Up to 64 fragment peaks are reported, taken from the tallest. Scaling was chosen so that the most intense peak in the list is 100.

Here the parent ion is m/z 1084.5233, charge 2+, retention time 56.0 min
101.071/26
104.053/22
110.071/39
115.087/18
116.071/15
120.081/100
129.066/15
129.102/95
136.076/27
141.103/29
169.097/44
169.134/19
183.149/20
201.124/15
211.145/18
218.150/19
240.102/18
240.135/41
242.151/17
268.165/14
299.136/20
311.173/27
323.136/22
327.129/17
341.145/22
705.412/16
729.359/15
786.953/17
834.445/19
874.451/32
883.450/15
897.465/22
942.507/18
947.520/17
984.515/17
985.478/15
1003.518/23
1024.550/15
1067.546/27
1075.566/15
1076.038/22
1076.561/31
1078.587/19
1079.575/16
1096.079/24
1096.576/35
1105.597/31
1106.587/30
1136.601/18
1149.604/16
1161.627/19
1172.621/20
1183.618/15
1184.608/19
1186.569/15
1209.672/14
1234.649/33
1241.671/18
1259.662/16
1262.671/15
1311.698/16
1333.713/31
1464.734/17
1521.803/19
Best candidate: FGDTPEGMVESAIEFAQIAR
Assignment confidence: 90%
PTMs: none
Elemental formula: C95H146N24O32S
Matched intensity: 24%
Backbone bonds with an ion: 9 of 19
Observed mass: 2167.032 Da
Order not fixed by the main ion series: F1-T4, P5-E6, S11-A12, F15-R20
Annotated peaks:
101.071: imm. Q
104.053: imm. M
120.081: imm. F
705.412: y6
834.445: y7
874.451: y16^2
947.520: y8
1105.597: y10
1234.649: y11
1333.713: y12
1464.734: y13
1521.803: y14

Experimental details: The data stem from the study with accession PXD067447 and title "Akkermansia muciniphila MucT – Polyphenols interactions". Organism of origin: Akkermansia muciniphila ATCC BAA-835. Cleaved with trypsin. Spectra were acquired by HCD fragmentation; the instrument was Orbitrap Exploris 480.